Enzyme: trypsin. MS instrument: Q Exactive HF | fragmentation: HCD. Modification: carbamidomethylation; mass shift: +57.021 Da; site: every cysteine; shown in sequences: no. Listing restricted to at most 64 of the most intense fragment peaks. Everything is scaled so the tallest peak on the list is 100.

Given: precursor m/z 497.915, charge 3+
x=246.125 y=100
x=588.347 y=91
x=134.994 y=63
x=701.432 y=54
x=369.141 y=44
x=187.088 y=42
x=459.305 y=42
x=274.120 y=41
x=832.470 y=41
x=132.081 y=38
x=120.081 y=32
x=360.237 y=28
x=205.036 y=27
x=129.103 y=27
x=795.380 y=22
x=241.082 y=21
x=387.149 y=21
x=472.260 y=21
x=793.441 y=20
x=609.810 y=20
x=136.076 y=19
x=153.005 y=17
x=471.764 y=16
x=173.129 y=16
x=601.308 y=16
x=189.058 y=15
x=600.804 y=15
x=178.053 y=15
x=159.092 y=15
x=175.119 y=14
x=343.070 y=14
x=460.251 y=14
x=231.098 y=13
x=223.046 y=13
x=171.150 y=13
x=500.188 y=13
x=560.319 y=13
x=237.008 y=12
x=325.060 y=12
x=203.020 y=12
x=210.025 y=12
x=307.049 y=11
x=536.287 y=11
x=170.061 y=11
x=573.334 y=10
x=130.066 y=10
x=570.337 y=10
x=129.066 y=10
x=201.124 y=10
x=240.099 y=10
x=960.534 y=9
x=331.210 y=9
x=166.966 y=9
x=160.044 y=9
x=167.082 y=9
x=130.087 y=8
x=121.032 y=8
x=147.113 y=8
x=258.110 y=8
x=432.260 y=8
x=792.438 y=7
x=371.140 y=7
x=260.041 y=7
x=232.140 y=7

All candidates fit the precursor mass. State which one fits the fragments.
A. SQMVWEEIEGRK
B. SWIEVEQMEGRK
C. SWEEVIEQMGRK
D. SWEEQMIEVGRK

The answer is D, SWEEQMIEVGRK.

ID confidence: high
Explained peaks: y1 (147.11), y3 (360.24), y4 (459.31), y5 (588.35), y6 (701.43), y7 (832.47), y8 (960.53), y10^2 (609.81), b2 (274.12), y1-H2O (129.10), y1-NH3 (130.09), y5-H2O (570.34), y8-H2O^2 (471.76), y8-NH3^2 (472.26), y9-H2O^2 (536.29), y10-H2O^2 (600.80), a2 (246.13), internal EQ-H2O (240.10), internal EQ (258.11), internal EEQ-H2O (369.14), internal EEQ (387.15), imm(W) (159.09), y10-H2O^2 13C (601.31)